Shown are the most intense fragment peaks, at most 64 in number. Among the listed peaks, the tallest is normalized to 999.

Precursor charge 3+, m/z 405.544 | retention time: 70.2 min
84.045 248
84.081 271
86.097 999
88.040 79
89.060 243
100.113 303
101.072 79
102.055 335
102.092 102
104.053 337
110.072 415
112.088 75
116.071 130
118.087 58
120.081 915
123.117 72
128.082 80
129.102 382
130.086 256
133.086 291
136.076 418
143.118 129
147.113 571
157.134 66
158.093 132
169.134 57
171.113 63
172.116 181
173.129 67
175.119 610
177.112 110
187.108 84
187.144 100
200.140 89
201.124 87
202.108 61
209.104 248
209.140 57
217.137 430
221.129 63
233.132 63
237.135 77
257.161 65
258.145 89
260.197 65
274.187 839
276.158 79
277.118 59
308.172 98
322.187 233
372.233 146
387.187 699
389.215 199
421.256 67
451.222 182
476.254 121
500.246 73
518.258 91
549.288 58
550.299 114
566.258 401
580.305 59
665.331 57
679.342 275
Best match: LAHVEFEDVR
Est. probability: 99%
PTMs: none | Formula: C54H83N15O17 | Theoretical neutral mass: 1213.6091 Da | Share of listed intensity explained: 42% | Backbone bonds with an ion: 7 of 9 | Observed mass: 1213.610 Da
Ion assignments:
84.045 248 Imm-E-18
84.081 271 unknown
86.097 999 Imm-L/I
88.040 79 Imm-D
89.060 243 unknown
100.113 303 unknown
101.072 79 unknown
102.055 335 Imm-E
102.092 102 unknown
104.053 337 unknown
110.072 415 Imm-H
112.088 75 Imm-R-17
116.071 130 unknown
118.087 58 unknown
120.081 915 Imm-F
123.117 72 unknown
128.082 80 unknown
129.102 382 unknown
130.086 256 unknown
133.086 291 unknown
136.076 418 unknown
143.118 129 unknown
147.113 571 unknown
157.134 66 a2
158.093 132 y1-17
169.134 57 unknown
171.113 63 unknown
172.116 181 unknown
173.129 67 unknown
175.119 610 y1
177.112 110 unknown
187.108 84 unknown
187.144 100 unknown
200.140 89 unknown
201.124 87 unknown
202.108 61 unknown
209.104 248 unknown
209.140 57 unknown
217.137 430 unknown
221.129 63 unknown
233.132 63 unknown
237.135 77 unknown
257.161 65 y2-17
258.145 89 unknown
260.197 65 unknown
274.187 839 y2
276.158 79 unknown
277.118 59 unknown
308.172 98 int. AHV
322.187 233 b3
372.233 146 unknown
387.187 699 unknown
389.215 199 y3
421.256 67 b4
451.222 182 unknown
476.254 121 unknown
500.246 73 y4-18
518.258 91 y4
549.288 58 unknown
550.299 114 b5
566.258 401 unknown
580.305 59 unknown
665.331 57 y5
679.342 275 unknown

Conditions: The study covers Caenorhabditis elegans and Homo sapiens. Protease: trypsin. Which instrument and fragmentation? Q Exactive HF and HCD.